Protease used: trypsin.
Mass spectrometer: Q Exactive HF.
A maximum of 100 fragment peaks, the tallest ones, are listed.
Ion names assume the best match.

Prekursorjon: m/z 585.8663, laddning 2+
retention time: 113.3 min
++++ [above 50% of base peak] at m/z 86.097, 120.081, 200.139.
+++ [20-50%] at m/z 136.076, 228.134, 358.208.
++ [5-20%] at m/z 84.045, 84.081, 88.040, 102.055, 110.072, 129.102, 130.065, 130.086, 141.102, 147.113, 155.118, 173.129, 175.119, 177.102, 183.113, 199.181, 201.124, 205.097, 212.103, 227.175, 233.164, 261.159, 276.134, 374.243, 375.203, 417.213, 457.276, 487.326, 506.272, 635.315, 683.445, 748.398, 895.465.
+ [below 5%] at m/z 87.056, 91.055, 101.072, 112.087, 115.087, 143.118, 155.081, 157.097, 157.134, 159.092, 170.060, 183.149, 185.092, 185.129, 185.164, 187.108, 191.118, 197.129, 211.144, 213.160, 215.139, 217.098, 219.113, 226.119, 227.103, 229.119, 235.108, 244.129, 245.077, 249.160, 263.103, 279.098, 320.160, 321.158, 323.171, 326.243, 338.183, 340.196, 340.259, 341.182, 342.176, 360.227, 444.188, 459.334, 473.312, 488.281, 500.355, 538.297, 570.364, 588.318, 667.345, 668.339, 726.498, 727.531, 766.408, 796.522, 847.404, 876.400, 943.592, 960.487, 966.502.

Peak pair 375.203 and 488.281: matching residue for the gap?
A difference of 113.078 is observed; it matches leucine or isoleucine (L/I), residue mass 113.084.

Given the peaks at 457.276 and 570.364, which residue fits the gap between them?
With a residue mass of 113.084, leucine or isoleucine (L/I) matches the gap of 113.088.

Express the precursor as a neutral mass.
1169.718 Da, the result of (m/z minus 1.00728) times 2.

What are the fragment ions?
147.113 = y1, 261.159 = y2, 358.208 = y3, 457.276 = y4, 570.364 = y5, 683.445 = y6, 796.522 = y7, 943.592 = y8, 228.134 = b2, 375.203 = b3, 488.281 = b4, 129.102 = y1-H2O, 130.086 = y1-NH3, 244.129 = y2-NH3, 340.196 = y3-H2O, 341.182 = y3-NH3, 87.056 = a1, 200.139 = a2, 185.164 = internal LV-CO, 197.129 = internal VP, 199.181 = internal II-CO, 212.103 = internal PN, 213.160 = internal LV, 227.175 = internal II, 326.243 = internal ILV, 340.259 = internal IIL, 374.243 = internal IFI, 487.326 = internal IFII, 84.081 = imm(K-NH3), 86.097 = imm(L/I), 120.081 = imm(F)

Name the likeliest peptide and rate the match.
NIFIILVPNK
ID confidence: 0.99

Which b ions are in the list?
b2, b3 and b4.